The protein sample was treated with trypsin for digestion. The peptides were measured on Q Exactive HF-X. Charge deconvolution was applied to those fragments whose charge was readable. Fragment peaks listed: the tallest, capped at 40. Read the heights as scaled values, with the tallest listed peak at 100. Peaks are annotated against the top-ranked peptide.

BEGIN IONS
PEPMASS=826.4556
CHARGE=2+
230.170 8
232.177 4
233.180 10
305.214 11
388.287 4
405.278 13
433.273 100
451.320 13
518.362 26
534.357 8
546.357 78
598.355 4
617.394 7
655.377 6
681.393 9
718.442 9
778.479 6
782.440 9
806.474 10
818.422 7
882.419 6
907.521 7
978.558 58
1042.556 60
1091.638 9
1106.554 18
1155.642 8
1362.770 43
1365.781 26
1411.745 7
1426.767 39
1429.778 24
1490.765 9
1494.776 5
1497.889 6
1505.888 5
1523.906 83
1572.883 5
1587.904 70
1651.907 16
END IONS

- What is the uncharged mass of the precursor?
  In daltons, 1650.897, from (m/z − 1.00728) × 2.

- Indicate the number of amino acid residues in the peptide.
  8 residues in total.

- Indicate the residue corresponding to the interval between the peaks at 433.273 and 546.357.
  The difference is 113.084, which corresponds to leucine or isoleucine (L/I), residue mass 113.084.

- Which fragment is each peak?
  451.320: y1 +K[TMTpro]
598.355: y2 +M[Oxidation]
1106.554: y6
433.273: b1 +[TMTpro]-Q
546.357: b2 +I
806.474: b4 +PY
907.521: b5 +T
534.357: y2-CH4SO
681.393: y3-CH4SO
782.440: y4-CH4SO
1042.556: y6-CH4SO
1155.642: y7-CH4SO
405.278: a1
518.362: a2
778.479: a4
1651.907: precursor
305.214: cleaved tag

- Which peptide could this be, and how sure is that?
  [TMTpro]-QIPYTM[Oxidation]M[Oxidation]K[TMTpro] (almost certain)

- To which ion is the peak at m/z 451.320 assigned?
  m/z 451.320 is assigned as y1, that is, the last residue (K), charge 1+.

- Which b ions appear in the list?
  b1, b2, b4 and b5.

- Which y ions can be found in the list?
  y1, y2 and y6.